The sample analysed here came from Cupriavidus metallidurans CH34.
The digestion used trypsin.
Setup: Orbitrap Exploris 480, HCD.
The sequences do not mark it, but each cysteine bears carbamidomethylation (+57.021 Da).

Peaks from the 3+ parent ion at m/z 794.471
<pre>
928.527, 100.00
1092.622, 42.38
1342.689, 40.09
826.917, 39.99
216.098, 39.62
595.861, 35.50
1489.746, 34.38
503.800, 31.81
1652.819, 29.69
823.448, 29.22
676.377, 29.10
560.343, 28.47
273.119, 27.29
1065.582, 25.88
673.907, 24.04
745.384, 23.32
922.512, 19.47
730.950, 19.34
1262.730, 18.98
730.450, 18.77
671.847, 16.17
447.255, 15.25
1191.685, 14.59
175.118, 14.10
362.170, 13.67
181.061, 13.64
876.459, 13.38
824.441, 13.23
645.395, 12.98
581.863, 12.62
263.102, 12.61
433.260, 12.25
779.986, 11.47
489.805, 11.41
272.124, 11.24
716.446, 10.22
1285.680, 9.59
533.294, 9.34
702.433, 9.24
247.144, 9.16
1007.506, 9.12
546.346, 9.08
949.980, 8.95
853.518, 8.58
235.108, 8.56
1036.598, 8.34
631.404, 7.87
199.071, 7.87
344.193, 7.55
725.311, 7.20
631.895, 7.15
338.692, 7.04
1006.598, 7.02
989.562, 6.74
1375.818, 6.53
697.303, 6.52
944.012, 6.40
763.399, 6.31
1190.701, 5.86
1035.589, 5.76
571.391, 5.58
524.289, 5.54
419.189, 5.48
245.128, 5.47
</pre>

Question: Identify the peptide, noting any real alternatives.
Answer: (-17.03)-QRRAVWLLLAVGLVFPFLGSR (secure)

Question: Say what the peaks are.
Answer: 175.118 y1 +R | 676.377 y6 | 338.692 y6^2 | 823.448 y7 +F | 922.512 y8 +V | 1035.589 y9 +L | 1092.622 y10 +G | 1191.685 y11 +V | 1262.730 y12 +A | 1375.818 y13 +L | 447.255 b7^2 | 1006.598 b8 +L | 503.800 b8^2 | 560.343 b9^2 +L | 1190.701 b10 +A | 595.861 b10^2 | 645.395 b11^2 +V | 673.907 b12^2 +G | 730.450 b13^2 +L | 779.986 b14^2 +V | 853.518 b15^2 +F | 245.128 y2-NH3 | 763.399 b6-NH3 | 989.562 b8-NH3 | 730.950 b13^2+i

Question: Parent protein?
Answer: Leucine/isoleucine/valine transporter subunit, membrane component of ABC superfamily (livM1, Q1LKH1), residues 96 to 116.

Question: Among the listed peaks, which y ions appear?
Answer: y1, y6, y7, y8, y9, y10, y11, y12 and y13.